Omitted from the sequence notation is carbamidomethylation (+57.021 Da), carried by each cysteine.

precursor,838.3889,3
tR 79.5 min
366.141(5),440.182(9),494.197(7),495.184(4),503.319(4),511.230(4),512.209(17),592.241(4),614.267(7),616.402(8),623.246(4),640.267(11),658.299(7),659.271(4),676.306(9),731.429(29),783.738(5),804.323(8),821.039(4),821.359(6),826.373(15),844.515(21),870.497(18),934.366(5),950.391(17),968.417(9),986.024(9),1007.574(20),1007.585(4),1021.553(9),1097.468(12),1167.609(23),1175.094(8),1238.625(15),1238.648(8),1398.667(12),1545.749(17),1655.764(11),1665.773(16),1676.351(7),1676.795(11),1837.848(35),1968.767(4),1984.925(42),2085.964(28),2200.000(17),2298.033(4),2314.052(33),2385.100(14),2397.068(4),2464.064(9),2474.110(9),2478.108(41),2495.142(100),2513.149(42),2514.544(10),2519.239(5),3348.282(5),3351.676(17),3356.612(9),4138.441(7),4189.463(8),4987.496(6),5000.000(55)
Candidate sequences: {"QANNTFYEFCACYLDLDKLK": "near certain, 99%"}
Formula: C112H165N27O35S2
Precursor error: +1.8 ppm
Intensity explained: 48%
Bonds covered: 15 of 19
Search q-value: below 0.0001
Measured neutral mass: 2512.145 Da
Annotated peaks:
  440.182 internal FYE
  503.319 y4
  511.230 b5-H2O
  512.209 b5-NH3
  616.402 y5
  658.299 b6-H2O
  659.271 b6-NH3
  676.306 b6
  731.429 y6
  821.359 b7-H2O
  844.515 y7
  950.391 b8-H2O
  968.417 b8
  1007.574 y8
  1097.468 b9-H2O
  1167.609 y9
  1238.648 y10
  1398.667 y11
  1545.749 y12
  1837.848 y14
  1984.925 y15
  2085.964 y16
  2200.000 y17
  2314.052 y18
  2385.100 y19
  2513.149 parent

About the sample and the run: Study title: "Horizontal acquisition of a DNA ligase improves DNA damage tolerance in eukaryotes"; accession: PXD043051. Taxonomy: Adineta vaga. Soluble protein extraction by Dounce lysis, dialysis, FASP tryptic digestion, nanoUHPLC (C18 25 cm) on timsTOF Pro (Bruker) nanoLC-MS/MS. Sample details: material: whole animal soluble protein extract. Digestion of the proteins employed trypsin. Measurements were performed with timsTOF Pro as the instrument.